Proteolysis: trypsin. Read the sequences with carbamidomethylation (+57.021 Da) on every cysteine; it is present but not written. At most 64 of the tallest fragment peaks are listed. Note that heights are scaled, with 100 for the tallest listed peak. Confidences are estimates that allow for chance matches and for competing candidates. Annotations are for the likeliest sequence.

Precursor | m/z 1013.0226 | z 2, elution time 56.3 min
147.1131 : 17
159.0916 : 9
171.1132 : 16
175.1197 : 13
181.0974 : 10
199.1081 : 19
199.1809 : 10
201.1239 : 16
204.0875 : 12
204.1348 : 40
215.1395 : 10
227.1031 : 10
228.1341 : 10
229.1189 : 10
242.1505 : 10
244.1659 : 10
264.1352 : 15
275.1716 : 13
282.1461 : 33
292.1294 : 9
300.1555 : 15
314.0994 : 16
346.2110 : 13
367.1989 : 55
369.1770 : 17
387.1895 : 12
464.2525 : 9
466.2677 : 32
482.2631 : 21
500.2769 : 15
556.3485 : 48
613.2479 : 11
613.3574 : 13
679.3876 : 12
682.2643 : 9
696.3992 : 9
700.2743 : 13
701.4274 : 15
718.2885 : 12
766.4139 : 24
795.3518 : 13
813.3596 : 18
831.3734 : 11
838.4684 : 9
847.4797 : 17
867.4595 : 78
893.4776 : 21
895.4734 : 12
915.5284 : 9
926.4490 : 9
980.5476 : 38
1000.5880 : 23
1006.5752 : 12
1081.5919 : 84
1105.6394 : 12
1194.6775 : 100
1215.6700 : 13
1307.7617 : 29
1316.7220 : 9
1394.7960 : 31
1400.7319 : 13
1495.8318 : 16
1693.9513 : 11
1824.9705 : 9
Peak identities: {"147.1131": "y1", "171.1132": "int. PT-CO", "181.0974": "int. PT-H2O", "199.1081": "int. PT", "201.1239": "int. SI", "204.1348": "y2", "215.1395": "int. LT", "227.1031": "int. EP", "282.1461": "int. PTT-H2O", "300.1555": "int. PTT", "314.0994": "b3-H2O", "367.1989": "y3", "387.1895": "int. PTTS", "466.2677": "y4", "482.2631": "y9-NH3++", "500.2769": "int. PTTSI", "613.2479": "b6-H2O", "613.3574": "int. PTTSIL", "679.3876": "y6", "700.2743": "b7-H2O", "718.2885": "b7", "766.4139": "y7", "813.3596": "b8-H2O", "831.3734": "b8", "838.4684": "y16-H2O++", "847.4797": "y16++", "867.4595": "y8", "926.4490": "b9-H2O", "980.5476": "y9", "1081.5919": "y10", "1194.6775": "y11", "1307.7617": "y12", "1394.7960": "y13", "1495.8318": "y14", "1693.9513": "y16"}
Peptide call: DSEPTTSILTITSNVVYGK
Posterior probability: 0.99
Calculated mass: 2024.0314 Da; Error: -0.4 ppm; Matched intensity: 69%; Bonds covered: 14 of 18; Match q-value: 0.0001; Measured neutral mass: 2024.031 Da; Residues whose order the peaks leave open: D1-E3, P4-T5, N14-V15